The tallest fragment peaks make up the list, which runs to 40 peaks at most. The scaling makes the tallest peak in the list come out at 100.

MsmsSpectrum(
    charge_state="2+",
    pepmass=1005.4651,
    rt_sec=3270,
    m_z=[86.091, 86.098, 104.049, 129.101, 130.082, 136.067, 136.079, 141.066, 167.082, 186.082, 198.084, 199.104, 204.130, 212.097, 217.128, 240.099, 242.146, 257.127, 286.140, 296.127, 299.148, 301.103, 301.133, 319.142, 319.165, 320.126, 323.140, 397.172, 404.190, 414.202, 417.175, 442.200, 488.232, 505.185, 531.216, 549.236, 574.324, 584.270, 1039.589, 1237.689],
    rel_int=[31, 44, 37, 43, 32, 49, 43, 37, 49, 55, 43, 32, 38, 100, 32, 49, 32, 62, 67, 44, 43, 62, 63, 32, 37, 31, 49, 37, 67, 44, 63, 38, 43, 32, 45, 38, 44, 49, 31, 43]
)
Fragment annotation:
mz,ion
204.130,y2
319.165,y3
549.236,y5
301.103,b3
414.202,b4
129.101,y1-H2O
130.082,y1-NH3
417.175,y4-NH3
531.216,y5-H2O
397.172,b4-NH3
320.126,internal FGD
86.098,imm(L/I)
Sequence: NGELFQVPFGDVSAN[Deamidated]DDGK (very low, 35%); NGELFQVPFGDVSANDDGK via the M+1 peak (very low, 15%); NGELFQ[Deamidated]VPFGDVSANDDGK (very low, 5%)
Precursor neutral mass: 2008.916 Da

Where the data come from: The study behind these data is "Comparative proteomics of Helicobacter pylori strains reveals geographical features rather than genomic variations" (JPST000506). Sample conditions: organism: Helicobacter pylori. Digestion: trypsin.